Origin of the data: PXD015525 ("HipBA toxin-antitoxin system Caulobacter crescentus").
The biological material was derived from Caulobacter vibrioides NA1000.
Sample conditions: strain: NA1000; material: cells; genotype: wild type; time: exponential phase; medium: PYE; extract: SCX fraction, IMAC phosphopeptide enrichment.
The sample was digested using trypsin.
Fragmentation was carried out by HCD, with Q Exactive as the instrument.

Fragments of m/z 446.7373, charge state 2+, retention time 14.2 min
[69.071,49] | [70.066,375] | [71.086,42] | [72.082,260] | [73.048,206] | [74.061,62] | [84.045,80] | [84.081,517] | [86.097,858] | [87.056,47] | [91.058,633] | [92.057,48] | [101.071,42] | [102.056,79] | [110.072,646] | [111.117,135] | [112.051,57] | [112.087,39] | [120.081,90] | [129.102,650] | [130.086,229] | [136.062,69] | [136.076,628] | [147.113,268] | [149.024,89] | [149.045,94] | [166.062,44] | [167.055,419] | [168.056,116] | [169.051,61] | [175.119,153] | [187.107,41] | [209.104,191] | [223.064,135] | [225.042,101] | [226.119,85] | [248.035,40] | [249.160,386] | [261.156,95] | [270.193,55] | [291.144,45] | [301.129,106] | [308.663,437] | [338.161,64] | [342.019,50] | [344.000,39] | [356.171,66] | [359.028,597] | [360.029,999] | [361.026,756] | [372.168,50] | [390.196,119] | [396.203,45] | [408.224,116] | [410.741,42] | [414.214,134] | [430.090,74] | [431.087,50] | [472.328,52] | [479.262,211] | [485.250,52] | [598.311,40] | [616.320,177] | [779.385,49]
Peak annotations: y1 (147.113); y2 (261.156); y3 (408.224); y4 (479.262); y5 (616.320); y5++ (308.663); y6 (779.385); y6++ (390.196); b3 (414.214); b4 (485.250); y1-H2O (129.102); y1-NH3 (130.086); b3-H2O (396.203); a2 (249.160); internal HAF (356.171); internal YHA (372.168); Imm-K-NH3 (84.081); Imm-L/I (86.097); Imm-N (87.056); Imm-H (110.072); Imm-F (120.081); Imm-Y (136.076)
Peptide call: LYHAFNK
Assignment confidence: almost certain, 99%
Modified residues: none
Elemental formula: C43H61N11O10
Monoisotopic mass: 891.4603 Da
Precursor mass error: -0.3 ppm
Matched intensity: 47%
Bonds covered: 6 of 6
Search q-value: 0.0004
Source protein: Ribonucleoside-diphosphate reductase subunit beta (CCNA_00261, A0A0H3C4U9)
Position in protein: 211-217
Organism: Caulobacter vibrioides
Observed mass: 891.460 Da
Residues the ladder does not order: none